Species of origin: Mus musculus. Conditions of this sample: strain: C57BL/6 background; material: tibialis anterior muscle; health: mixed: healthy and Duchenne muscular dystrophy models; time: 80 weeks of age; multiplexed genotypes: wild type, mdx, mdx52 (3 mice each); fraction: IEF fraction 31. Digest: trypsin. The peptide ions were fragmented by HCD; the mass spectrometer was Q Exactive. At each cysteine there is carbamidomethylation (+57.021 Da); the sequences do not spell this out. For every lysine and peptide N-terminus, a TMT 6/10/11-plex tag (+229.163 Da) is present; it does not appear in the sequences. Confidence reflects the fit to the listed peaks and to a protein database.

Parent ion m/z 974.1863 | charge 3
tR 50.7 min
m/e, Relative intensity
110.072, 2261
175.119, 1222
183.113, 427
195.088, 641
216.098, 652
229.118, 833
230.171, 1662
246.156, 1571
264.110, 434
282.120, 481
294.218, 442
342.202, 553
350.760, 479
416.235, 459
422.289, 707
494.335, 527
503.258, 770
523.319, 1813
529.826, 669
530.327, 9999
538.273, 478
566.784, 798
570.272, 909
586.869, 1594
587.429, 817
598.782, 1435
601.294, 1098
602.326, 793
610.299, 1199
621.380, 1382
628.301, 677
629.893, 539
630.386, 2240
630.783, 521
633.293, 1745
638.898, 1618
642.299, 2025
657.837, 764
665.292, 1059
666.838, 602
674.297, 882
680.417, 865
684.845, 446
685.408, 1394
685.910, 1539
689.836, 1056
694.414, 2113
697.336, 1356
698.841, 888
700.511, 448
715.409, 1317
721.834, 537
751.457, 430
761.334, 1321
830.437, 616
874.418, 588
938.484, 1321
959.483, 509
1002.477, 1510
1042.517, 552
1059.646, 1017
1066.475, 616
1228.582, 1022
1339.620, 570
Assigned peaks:
- y1, 175.119
- internal SQ, 216.098
- internal DI, 229.118
- intact tag, 230.171
- y2, 246.156
- b1++, 294.218
- b2++, 350.760
- b3++, 422.289
- y4, 503.258
- b5++, 530.327
- b6++, 586.869
- b1, 587.429
- y5, 602.326
- b7-H2O++, 621.380
- b7++, 630.386
- b8-H2O++, 685.408
- b8-H2O++ iso1, 685.910
- b8++, 694.414
- b2, 700.511
- y6, 715.409
- y7, 830.437
- y8, 959.483
- y9-CH4SO, 1042.517
- b5, 1059.646
- y11-CH4SO, 1228.582
Possible identities:
#1 KLE(me)TDISQIQGEM(ox)EDIVQEAR 90%
PTMs: methylation on E3 and oxidation on M13; Molecular formula: C118[13C]8H212N30[15N]2O44S; Monoisotopic mass: 2919.5265 Da; Share of listed intensity explained: 50%